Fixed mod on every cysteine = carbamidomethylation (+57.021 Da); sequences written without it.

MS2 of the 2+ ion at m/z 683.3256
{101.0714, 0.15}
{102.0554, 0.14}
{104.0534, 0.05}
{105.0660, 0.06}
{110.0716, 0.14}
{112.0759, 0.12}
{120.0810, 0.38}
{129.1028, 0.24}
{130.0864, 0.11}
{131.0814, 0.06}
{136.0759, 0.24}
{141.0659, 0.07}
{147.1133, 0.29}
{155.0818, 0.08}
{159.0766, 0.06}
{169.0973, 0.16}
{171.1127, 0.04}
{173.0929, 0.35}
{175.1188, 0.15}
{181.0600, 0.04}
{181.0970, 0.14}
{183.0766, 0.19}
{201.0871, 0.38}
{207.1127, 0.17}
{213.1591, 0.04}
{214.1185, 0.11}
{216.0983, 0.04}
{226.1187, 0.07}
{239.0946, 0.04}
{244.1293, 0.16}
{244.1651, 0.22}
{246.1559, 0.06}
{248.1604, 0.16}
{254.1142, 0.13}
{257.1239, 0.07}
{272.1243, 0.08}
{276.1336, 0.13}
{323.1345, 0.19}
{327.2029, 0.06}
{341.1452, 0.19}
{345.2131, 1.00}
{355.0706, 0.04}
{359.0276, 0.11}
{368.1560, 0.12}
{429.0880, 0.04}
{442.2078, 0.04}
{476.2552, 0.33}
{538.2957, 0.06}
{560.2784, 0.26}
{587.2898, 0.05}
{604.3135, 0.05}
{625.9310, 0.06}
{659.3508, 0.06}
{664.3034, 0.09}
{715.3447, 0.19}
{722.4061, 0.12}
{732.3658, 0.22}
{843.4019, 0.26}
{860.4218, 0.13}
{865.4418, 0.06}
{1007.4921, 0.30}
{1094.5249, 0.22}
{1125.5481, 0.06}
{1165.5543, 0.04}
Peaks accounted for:
101.0714 → Imm-Q
102.0554 → a1
104.0534 → Imm-M
120.0810 → Imm-F
129.1028 → y1-H2O
130.0864 → y1-NH3
131.0814 → internal-AS-CO
141.0659 → internal-AS-H2O
147.1133 → y1
159.0766 → internal-AS
173.0929 → a2
183.0766 → b2-H2O
201.0871 → b2
244.1293 → a3
248.1604 → y2
254.1142 → b3-H2O
257.1239 → internal-QQ
272.1243 → b3
276.1336 → internal-FQ
327.2029 → y3-H2O
341.1452 → b4-H2O
345.2131 → y3
476.2552 → y4
587.2898 → y5-NH3
604.3135 → y5
715.3447 → y6-NH3
732.3658 → y6
843.4019 → y7-NH3
860.4218 → y7
1007.4921 → y8
1094.5249 → y9
1165.5543 → y10
Proposed peptide: EAASFQQQMPTK - firm
Modifications: none
Monoisotopic mass: 1364.6395 Da
Precursor error: -2.1 ppm
Share of listed intensity explained: 66%
Organism: Trypanosoma brucei
Observed mass: 1364.637 Da
Stretches of unproven order: E1-A2

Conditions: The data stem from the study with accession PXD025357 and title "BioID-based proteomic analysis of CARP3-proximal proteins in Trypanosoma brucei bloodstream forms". This one is from Trypanosoma brucei. Sample details: material: cells; time: bloodstream form. Digestion enzyme: trypsin. Recorded on Q Exactive. Fragment m/z values are singly charged equivalents where a charge could be assigned, and as recorded otherwise.